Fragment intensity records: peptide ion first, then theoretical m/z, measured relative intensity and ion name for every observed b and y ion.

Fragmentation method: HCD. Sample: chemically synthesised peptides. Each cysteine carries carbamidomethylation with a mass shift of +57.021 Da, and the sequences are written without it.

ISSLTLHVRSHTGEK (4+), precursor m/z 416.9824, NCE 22
(147.113,0.02) = y1+
(201.123,0.10) = b2+
(350.853,0.02) = y9+++
(407.712,0.01) = y7++
(422.230,0.03) = y11+++
(457.246,0.03) = y8++
(459.925,0.10) = y12+++
(488.935,0.40) = y13+++
(506.939,0.02) = b14+++
(517.946,1.00) = y14+++
(525.776,0.10) = y9++
(582.318,0.10) = y10++
(632.841,0.36) = y11++
(689.383,0.19) = y12++
(732.900,0.03) = y13++

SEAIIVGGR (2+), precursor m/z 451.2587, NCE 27
(175.119,0.03) = y1+
(217.082,0.61) = b2+
(232.140,0.02) = y2+
(251.161,0.03) = y5++
(288.119,0.71) = b3+
(289.162,0.23) = y3+
(307.703,0.01) = y6++
(388.230,0.50) = y4+
(401.203,0.19) = b4+
(501.314,1.00) = y5+
(514.287,0.04) = b5+
(614.398,0.36) = y6+
(685.436,0.70) = y7+

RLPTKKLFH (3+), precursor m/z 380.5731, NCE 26
(156.077,1.00) = y1+
(270.192,0.48) = b2+
(272.666,0.31) = y4++
(298.698,0.03) = b5++
(303.145,0.35) = y2+
(336.713,0.17) = y5++
(362.745,0.35) = b6++
(416.229,0.52) = y3+
(419.287,0.23) = b7++
(435.763,0.08) = y7++
(468.293,0.65) = b4+
(492.305,0.02) = y8++
(492.821,0.54) = b8++
(544.324,0.68) = y4+
(596.388,0.52) = b5+
(672.419,0.12) = y5+
(724.483,0.03) = b6+
(773.467,0.03) = y6+
(870.520,0.02) = y7+

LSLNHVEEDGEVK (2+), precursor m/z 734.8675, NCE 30
(147.113,0.82) = y1+
(201.123,0.24) = b2+
(246.181,0.99) = y2+
(314.207,0.02) = b3+
(375.224,0.06) = y3+
(428.250,0.14) = b4+
(432.245,0.70) = y4+
(521.246,0.47) = y9++
(547.272,0.26) = y5+
(547.759,0.05) = b10++
(565.309,0.50) = b5+
(578.267,0.53) = y10++
(612.281,0.15) = b11++
(634.810,0.52) = y11++
(664.378,0.52) = b6+
(676.315,0.27) = y6+
(678.326,0.87) = y12++
(793.420,0.21) = b7+
(805.357,0.92) = y7+
(904.426,1.00) = y8+
(922.463,0.16) = b8+
(1037.490,0.34) = b9+
(1041.485,0.65) = y9+
(1094.511,0.17) = b10+
(1155.528,0.35) = y10+
(1223.554,0.85) = b11+
(1268.612,0.09) = y11+
(1322.622,0.27) = b12+

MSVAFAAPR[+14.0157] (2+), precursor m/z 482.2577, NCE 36
(189.135,0.19) = y1+
(219.080,0.33) = b2+
(286.187,0.14) = y2+
(288.169,0.01) = y5++
(318.148,0.13) = b3+
(357.224,0.19) = y3+
(428.262,0.60) = y4+
(575.330,0.83) = y5+
(646.367,1.00) = y6+
(745.436,0.20) = y7+
(832.468,0.25) = y8+

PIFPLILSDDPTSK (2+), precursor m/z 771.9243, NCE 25
(147.113,0.02) = y1+
(211.144,0.82) = b2+
(234.145,0.03) = y2+
(358.213,0.75) = b3+
(432.245,0.31) = y4+
(455.265,0.04) = b4+
(547.272,0.08) = y5+
(568.349,0.09) = b5+
(593.322,0.23) = y11++
(662.299,0.04) = y6+
(666.856,0.80) = y12++
(681.433,0.17) = b6+
(749.331,0.20) = y7+
(794.517,0.09) = b7+
(862.415,0.28) = y8+
(881.549,0.02) = b8+
(975.499,0.12) = y9+
(996.576,0.02) = b9+
(1088.583,0.06) = y10+
(1111.603,0.10) = b10+
(1185.636,1.00) = y11+
(1332.705,0.36) = y12+
(1445.789,0.02) = y13+

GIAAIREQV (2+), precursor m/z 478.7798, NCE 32
(118.086,0.04) = y1+
(171.113,0.38) = b2+
(242.150,0.23) = b3+
(313.187,0.05) = b4+
(531.289,0.15) = y4+
(582.372,0.02) = b6+
(644.373,0.35) = y5+
(711.415,0.01) = b7+
(715.410,0.43) = y6+
(786.447,1.00) = y7+
(839.473,0.02) = b8+

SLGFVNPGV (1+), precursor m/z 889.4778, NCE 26
(175.108,0.02) = y2+
(201.123,0.04) = b2+
(258.145,0.11) = b3+
(272.160,0.96) = y3+
(386.203,1.00) = y4+
(405.213,0.37) = b4+
(485.272,0.06) = y5+
(504.282,0.31) = b5+
(618.325,0.56) = b6+
(632.340,0.03) = y6+
(689.362,0.06) = y7+
(715.377,0.07) = b7+
(772.399,0.06) = b8+